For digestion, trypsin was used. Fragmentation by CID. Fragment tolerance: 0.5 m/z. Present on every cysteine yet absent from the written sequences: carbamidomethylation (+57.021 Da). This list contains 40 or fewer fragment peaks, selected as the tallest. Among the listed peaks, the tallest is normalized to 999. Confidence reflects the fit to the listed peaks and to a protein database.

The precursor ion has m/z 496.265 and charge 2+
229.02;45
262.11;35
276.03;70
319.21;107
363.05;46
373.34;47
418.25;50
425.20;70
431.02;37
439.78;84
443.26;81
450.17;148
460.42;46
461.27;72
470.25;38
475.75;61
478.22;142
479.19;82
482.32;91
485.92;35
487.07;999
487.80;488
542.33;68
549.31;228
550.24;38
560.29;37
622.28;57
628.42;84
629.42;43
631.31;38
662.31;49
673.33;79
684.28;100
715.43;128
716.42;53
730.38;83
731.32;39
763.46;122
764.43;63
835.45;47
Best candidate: IDTIVMGSR (0.99)
PTMs: none
Intensity explained: 55%
Bonds covered: 7 of 8
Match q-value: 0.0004
Peak annotations:
229.02;45 (b2)
262.11;35 (y2)
276.03;70 (unassigned)
319.21;107 (y3)
363.05;46 (unassigned)
373.34;47 (unassigned)
418.25;50 (unassigned)
425.20;70 (b4-H2O)
431.02;37 (unassigned)
439.78;84 (y8 2+)
443.26;81 (b4)
450.17;148 (y4)
460.42;46 (unassigned)
461.27;72 (unassigned)
470.25;38 (unassigned)
475.75;61 (unassigned)
478.22;142 (unassigned)
479.19;82 (unassigned)
482.32;91 (unassigned)
485.92;35 (unassigned)
487.07;999 (precursor-H2O 2+)
487.80;488 (unassigned)
542.33;68 (b5)
549.31;228 (y5)
550.24;38 (y5 M+1)
560.29;37 (unassigned)
622.28;57 (unassigned)
628.42;84 (unassigned)
629.42;43 (unassigned)
631.31;38 (unassigned)
662.31;49 (y6)
673.33;79 (b6)
684.28;100 (unassigned)
715.43;128 (unassigned)
716.42;53 (unassigned)
730.38;83 (b7)
731.32;39 (b7 M+1)
763.46;122 (y7)
764.43;63 (y7 M+1)
835.45;47 (unassigned)